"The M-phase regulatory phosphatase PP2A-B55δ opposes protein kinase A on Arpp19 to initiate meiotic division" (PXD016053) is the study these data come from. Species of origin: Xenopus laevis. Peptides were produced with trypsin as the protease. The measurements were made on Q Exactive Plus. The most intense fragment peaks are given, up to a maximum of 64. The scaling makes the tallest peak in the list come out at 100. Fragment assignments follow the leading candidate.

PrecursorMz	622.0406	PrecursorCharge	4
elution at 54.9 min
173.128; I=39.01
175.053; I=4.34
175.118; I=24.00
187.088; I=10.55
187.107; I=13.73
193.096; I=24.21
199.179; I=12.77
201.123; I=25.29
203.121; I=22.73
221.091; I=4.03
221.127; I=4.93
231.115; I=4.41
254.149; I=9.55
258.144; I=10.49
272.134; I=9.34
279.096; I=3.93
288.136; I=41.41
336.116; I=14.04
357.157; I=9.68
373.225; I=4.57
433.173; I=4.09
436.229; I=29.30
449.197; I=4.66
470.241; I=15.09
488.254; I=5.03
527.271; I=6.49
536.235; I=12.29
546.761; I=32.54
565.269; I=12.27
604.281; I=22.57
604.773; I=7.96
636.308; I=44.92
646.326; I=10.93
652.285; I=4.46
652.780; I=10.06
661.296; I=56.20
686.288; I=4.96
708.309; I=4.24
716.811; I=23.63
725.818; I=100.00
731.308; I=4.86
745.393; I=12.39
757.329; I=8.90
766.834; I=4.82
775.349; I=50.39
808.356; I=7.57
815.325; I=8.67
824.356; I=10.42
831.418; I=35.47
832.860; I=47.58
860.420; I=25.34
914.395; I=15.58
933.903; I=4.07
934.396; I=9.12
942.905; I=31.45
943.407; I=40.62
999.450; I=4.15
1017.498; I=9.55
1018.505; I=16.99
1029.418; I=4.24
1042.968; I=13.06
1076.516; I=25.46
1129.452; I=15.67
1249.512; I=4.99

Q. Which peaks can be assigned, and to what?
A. 173.128 -> int IS-CO | 175.053 -> b2 | 175.118 -> y1 | 193.096 -> int GY-CO | 201.123 -> int IS | 221.091 -> int GY | 258.144 -> int SLG | 272.134 -> y2-NH3 | 279.096 -> int YD | 288.136 -> b3 | 336.116 -> int GYD | 436.229 -> y3 | 470.241 -> b5-H2O | 488.254 -> b5 | 546.761 -> y9²⁺ | 565.269 -> y4 | 604.281 -> y10²⁺ | 636.308 -> y5 | 652.285 -> y11-H2O²⁺ | 652.780 -> y11-NH3²⁺ | 661.296 -> y11²⁺ | 716.811 -> y12-H2O²⁺ | 725.818 -> y12²⁺ | 766.834 -> y13-NH3²⁺ | 775.349 -> y13²⁺ | 808.356 -> y7 | 824.356 -> y14-NH3²⁺ | 832.860 -> y14²⁺ | 914.395 -> y15²⁺ | 933.903 -> y16-H2O²⁺ | 934.396 -> y16-NH3²⁺ | 942.905 -> y16²⁺ | 943.407 -> y16²⁺ 13C | 999.450 -> y17²⁺ | 1017.498 -> b10-H2O | 1042.968 -> y18²⁺

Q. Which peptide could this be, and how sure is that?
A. ACLISLGYDVENDRQGDAEFNR
P(correct): 99%

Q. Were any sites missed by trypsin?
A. Missed after R14; count 1.

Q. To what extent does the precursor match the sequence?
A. Referenced to the computed m/z of 622.0408, the error is -0.3 ppm.

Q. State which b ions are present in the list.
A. b2, b3 and b5.